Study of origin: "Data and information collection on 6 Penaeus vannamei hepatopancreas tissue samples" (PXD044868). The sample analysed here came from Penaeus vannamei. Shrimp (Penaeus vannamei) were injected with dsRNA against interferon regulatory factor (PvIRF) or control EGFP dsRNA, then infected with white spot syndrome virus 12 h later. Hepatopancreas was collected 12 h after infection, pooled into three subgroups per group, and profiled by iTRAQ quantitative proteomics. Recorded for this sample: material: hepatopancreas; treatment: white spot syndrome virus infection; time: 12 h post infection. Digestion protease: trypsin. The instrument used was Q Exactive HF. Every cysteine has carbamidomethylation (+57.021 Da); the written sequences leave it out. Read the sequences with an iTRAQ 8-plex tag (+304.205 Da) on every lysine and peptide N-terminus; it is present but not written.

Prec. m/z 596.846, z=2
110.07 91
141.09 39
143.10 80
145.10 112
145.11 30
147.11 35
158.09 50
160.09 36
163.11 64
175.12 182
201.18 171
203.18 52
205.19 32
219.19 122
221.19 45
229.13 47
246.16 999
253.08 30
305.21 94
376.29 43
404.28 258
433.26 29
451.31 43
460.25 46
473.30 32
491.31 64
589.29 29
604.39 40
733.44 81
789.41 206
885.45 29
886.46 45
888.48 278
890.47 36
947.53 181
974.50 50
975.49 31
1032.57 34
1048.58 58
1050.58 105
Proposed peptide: VSIEVDAR
Probability: 99%
Molecular formula: C44[13C]7H89N14[15N]O17; Monoisotopic mass: 1191.6766 Da; Matched intensity: 58%; Backbone bonds with an ion: 6 of 7; Taxon: Penaeus vannamei
Fragment matches: y1-NH3 = 158.09, y1 = 175.12, y2-NH3 = 229.13, y2 = 246.16, intact tag = 305.21, a1 = 376.29, b1 = 404.28, y4 = 460.25, b2-H2O = 473.30, b2 = 491.31, y5 = 589.29, b3 = 604.39, b4 = 733.44, y7 = 789.41, b6 = 947.53